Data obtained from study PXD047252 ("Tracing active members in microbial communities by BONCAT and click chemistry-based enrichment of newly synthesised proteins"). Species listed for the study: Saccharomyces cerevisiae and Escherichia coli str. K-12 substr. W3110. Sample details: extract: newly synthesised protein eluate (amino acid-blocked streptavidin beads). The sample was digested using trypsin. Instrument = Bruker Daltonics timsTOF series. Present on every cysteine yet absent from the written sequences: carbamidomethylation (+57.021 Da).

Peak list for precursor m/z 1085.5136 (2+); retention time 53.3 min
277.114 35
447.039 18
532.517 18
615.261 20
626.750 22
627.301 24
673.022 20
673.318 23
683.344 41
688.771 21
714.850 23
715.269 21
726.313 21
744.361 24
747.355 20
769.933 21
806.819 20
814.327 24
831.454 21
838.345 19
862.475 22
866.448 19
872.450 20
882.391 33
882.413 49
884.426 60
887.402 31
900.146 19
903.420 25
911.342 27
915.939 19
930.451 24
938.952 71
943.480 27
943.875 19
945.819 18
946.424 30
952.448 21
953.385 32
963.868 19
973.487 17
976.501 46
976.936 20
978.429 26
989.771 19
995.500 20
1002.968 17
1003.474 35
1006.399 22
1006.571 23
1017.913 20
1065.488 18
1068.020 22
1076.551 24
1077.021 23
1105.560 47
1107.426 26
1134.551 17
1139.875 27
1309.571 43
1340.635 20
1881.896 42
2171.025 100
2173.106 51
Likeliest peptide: GLIEEMASAYEDPKEVIEF - 0.55
Fragment annotation: 277.114 = y2-H2O | 673.318 = b6 | 744.361 = b7 | 884.426 = b9-H2O | 976.501 = y8 | 1002.968 = b18(2+) | 1003.474 = b18(2+) M+1 | 1065.488 = b10 | 1077.021 = parent-NH3(2+) | 1105.560 = y9 | 1309.571 = b12